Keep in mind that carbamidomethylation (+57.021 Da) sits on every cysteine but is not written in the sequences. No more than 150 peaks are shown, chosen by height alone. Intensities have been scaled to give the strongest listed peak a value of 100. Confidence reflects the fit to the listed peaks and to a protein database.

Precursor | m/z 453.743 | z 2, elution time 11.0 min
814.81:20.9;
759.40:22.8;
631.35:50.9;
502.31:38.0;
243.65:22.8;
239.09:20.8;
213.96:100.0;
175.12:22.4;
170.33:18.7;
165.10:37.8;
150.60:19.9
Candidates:
- FQEAQKR: 99%
Modified residues: none
Explained intensity: 36%
Cleavages seen: 4 of 6
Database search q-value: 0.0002
Protein's organism: Mycobacterium tuberculosis
Neutral mass: 905.471 Da
Assigned peaks: [(175.12, "y1"), (502.31, "y4"), (631.35, "y5"), (759.40, "y6")]

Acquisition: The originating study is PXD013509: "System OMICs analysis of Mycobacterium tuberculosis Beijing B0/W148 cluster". This sample is of Mycobacterium tuberculosis origin. Recorded for this sample: material: cells; medium: Middlebrook 7H9 with OADC; extract: whole-cell lysate, in-gel trypsin digest. Peptides were generated by digestion with trypsin. MS used: Q Exactive.